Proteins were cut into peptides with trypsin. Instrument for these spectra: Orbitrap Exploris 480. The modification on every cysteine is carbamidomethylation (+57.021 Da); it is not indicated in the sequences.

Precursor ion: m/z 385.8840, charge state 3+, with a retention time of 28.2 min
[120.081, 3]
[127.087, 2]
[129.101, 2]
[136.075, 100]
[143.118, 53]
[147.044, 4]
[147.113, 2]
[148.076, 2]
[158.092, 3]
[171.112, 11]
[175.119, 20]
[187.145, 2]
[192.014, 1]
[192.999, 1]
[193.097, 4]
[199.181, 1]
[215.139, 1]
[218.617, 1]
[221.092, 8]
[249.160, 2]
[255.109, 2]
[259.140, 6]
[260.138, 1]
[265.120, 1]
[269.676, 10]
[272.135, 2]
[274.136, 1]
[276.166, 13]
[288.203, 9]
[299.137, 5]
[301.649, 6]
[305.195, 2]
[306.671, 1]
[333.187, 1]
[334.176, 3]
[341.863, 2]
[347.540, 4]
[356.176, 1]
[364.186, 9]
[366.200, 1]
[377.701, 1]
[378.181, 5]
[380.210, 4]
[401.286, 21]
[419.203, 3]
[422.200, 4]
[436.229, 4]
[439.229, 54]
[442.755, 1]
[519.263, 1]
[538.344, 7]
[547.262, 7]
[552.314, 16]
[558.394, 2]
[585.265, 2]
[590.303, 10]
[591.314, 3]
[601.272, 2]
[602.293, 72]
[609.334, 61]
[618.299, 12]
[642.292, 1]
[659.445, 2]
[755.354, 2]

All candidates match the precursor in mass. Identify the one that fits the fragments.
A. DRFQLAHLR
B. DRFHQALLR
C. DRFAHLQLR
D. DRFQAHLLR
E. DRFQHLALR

(D)
Matching the b and y ions to the spectrum gives 9 for A, 8 for B, 5 for C, 14 for D and 8 for E.

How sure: 0.99
Peak labels:
  175.12 y1
  288.20 y2
  401.29 y3
  538.34 y4
  269.68 y4^2+
  305.20 y5^2+
  442.76 y7^2+
  347.54 y8^3+
  272.14 b2
  419.20 b3
  547.26 b4
  274.14 b4^2+
  618.30 b5
  755.35 b6
  378.18 b6^2+
  158.09 y1-NH3
  255.11 b2-NH3
  601.27 b5-NH3
  519.26 a4
  590.30 a5
  380.21 precursor-NH3^3+
  120.08 imm. F